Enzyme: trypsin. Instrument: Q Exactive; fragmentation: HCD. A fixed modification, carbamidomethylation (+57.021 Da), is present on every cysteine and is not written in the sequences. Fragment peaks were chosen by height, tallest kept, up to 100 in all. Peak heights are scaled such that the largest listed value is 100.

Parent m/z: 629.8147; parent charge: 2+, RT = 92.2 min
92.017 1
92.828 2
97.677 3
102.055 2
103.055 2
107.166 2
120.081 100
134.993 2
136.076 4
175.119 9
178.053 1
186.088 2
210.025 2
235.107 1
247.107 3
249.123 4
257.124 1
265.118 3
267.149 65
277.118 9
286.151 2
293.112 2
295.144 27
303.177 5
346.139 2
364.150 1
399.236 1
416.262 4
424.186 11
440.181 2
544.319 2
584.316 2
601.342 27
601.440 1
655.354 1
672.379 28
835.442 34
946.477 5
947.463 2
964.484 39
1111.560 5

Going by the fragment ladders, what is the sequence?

Neutral precursor mass: 1257.615 Da, from m/z 629.8147 at charge 2+.

y ladder as read from the C-terminus, with water plus a proton (19.018) as the base:
y1 175.119: +156.101 = R
y2 303.177: +128.058 = Q
y3 416.262: +113.085 = L/I
y4 544.319: +128.057 = Q
y5 601.342: +57.023 = G
y6 672.379: +71.037 = A
y7 835.442: +163.063 = Y
y8 964.484: +129.042 = E
y9 1111.560: +147.076 = F
Between the last y ion and the whole peptide (MH+): 147.06 = F

b ions read from the N-terminal end; the starting point is a proton (1.007):
b2 295.144: +294.137 = perhaps F + F
b3 424.186: +129.042 = E

The matched peptide is FFEYAGQIQR, calculated mass 1257.614 Da. The steps do not tell L from I, so the letters chosen there are not shown by the ladders.

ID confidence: 99%
Peak annotations: 175.119: y1+ +R, 303.177: y2+ +Q, 416.262: y3+ +I, 544.319: y4+ +Q, 601.342: y5+ +G, 672.379: y6+ +A, 835.442: y7+ +Y, 964.484: y8+ +E, 1111.560: y9+ +F, 295.144: b2+ +FF, 424.186: b3+ +E, 286.151: y2-NH3+, 399.236: y3-NH3+, 584.316: y5-NH3+, 655.354: y6-NH3+, 946.477: y8-H2O+, 947.463: y8-NH3+, 267.149: a2+, 186.088: int. GQ, 235.107: int. YA, 249.123: int. FE-CO, 257.124: int. AGQ, 265.118: int. EY-CO, 277.118: int. FE, 293.112: int. EY, 346.139: int. EYA-H2O, 364.150: int. EYA, 440.181: int. FEY, 102.055: immonium E, 120.081: immonium F, 136.076: immonium Y